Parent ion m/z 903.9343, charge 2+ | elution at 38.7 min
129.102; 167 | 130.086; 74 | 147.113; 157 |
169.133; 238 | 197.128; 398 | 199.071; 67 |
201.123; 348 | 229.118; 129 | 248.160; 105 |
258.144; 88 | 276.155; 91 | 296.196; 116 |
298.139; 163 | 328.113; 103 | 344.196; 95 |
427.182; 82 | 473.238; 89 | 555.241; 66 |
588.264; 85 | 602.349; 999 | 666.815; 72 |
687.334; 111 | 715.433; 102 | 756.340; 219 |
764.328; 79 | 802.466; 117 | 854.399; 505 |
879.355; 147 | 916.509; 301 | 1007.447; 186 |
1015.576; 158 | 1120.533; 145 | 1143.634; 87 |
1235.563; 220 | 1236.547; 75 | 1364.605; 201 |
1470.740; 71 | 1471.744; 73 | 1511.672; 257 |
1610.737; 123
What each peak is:
| m/z | ion |
|---|---|
| 129.102 | y1-H2O+ |
| 130.086 | y1-NH3+ |
| 147.113 | y1+ |
| 169.133 | a2+ |
| 197.128 | b2+ |
| 201.123 | internal DI-CO |
| 229.118 | internal DI |
| 258.144 | y2-H2O+ |
| 276.155 | y2+ |
| 296.196 | b3+ |
| 344.196 | internal PVF |
| 473.238 | internal PVFE |
| 588.264 | internal PVFED |
| 687.334 | b6+ |
| 756.340 | y12++ |
| 764.328 | y6+ |
| 854.399 | y14++ |
| 879.355 | y7+ |
| 1007.447 | y8+ |
| 1120.533 | y9+ |
| 1235.563 | y10+ |
| 1364.605 | y11+ |
| 1511.672 | y12+ |
| 1610.737 | y13+ |
Putative peptide: VPVFEDIKDETEEEK
How sure: 0.99
Mods: none
Precursor error: -1.7 ppm
Intensity explained: 62%
Cleavages seen: 11 of 14
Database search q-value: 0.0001
From protein: Nebulette (NEBL, O76041)
Protein's organism: Homo sapiens
Observed mass: 1805.854 Da
Residues the ladder does not order: E10-E13

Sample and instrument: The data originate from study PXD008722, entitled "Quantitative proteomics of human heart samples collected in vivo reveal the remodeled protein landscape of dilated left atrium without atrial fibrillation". The sample comes from Homo sapiens. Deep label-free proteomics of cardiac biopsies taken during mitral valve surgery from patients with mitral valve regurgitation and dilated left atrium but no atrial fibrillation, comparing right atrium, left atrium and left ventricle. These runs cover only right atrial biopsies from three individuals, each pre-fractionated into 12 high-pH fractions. Recorded for this sample: material: right atrium biopsy; clinical group: mitral valve regurgitation; fraction: 10. Digestion of the proteins employed trypsin. MS instrument: Q Exactive | fragmentation: HCD.